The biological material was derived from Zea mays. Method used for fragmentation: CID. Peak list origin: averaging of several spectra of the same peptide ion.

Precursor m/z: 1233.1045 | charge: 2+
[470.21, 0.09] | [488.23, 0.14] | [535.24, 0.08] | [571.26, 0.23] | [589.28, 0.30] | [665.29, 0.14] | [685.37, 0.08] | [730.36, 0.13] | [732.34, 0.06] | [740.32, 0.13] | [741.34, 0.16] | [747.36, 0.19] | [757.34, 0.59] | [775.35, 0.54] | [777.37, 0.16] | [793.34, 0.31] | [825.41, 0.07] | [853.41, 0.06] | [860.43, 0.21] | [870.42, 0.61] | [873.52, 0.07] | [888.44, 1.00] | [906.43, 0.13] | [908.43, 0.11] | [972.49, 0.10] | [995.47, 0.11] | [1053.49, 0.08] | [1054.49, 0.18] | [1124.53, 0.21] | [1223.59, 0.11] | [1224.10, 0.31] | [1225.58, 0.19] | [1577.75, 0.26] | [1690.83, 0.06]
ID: SATLDTWLPEQVAFIQSMGNEK (confidence 0.90)
Modified residues: none | Theoretical neutral mass: 2464.1944 Da | Matched intensity: 76% | Bonds covered: 10 of 21
Interpreted peaks:
mz,ion
888.44,b(8)+
870.42,b(8)-H2O+
757.34,b(7)-H2O+
775.35,b(7)+
1224.10,parent-H2O++
793.34,y(7)+
589.28,b(6)+
1577.75,y(14)+
571.26,b(6)-H2O+
1124.53,y(10)+
860.43,a(8)+
747.36,a(7)+
665.29,y(6)+
488.23,b(5)+
906.43,y(8)+
1223.59,y(11)+
1053.49,y(9)+
732.34,y(13)-NH3++
1690.83,y(15)+